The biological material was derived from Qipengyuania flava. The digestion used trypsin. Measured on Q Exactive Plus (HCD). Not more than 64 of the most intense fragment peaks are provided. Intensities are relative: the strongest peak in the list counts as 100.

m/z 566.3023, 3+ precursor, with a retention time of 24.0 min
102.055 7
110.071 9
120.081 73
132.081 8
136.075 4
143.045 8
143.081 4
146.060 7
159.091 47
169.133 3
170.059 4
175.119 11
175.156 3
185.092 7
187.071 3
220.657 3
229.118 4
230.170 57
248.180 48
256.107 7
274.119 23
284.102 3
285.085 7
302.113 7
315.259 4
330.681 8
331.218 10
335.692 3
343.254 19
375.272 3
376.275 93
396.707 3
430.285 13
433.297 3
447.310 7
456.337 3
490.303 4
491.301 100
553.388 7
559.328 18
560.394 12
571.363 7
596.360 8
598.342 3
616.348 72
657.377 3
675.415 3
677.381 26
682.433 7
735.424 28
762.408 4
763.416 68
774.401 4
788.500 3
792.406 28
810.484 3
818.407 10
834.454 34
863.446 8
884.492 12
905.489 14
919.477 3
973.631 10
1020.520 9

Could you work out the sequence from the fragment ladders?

A neutral mass of 1695.885 Da follows from the precursor at m/z 566.3023 with charge 3+.

y series, reading in from the C-terminus, initial value water plus a proton (19.018):
y1 376.275: +357.257 = K(+229.16)
y2 491.301: +115.026 = D
y3 677.381: +186.080 = W
y4 792.406: +115.025 = maybe D
y5 863.446: +71.040 = A
Remaining mass between the last y ion and MH+: 833.45 = an unassigned stretch

b ladder (N-terminus first), start = proton (1.007):
b1 331.218: +330.211 = T with the terminal +229.16
b2 430.285: +99.067 = V
b3 559.328: +129.043 = E
b4 616.348: +57.020 = G
b5 763.416: +147.068 = F
b6 834.454: +71.038 = A
b7 905.489: +71.035 = A
b8 1020.520: +115.031 = maybe D
MH+ - H2O - last b ion: 658.36 = an unassigned stretch

These singly charged ions give only part of the sequence: [+229.1629]-TVEGFAA(115.031 Da)WDK[+229.1629].

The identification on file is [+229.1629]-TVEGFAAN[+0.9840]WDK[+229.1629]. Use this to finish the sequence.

N[+0.9840] accounts for the 115.031 gap (calc. 115.027).
Total: 1695.887 Da calculated, 1695.885 Da from the precursor.

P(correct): 99%
Fragment assignments: 102.055 [immonium E], 120.081 [immonium F], 143.081 [internal AA], 159.091 [immonium W], 187.071 [internal EG], 229.118 [internal VE], 230.170 [tag ion], 274.119 [internal N[+0.9840]W-CO], 302.113 [internal N[+0.9840]W], 330.681 [y3-NH3 2+], 331.218 [b1], 376.275 [y1], 396.707 [y4 2+], 430.285 [b2], 491.301 [y2], 559.328 [b3], 598.342 [b4-H2O], 616.348 [b4], 677.381 [y3], 735.424 [a5], 763.416 [b5], 774.401 [y4-H2O], 792.406 [y4], 834.454 [b6], 863.446 [y5], 905.489 [b7], 1020.520 [b8]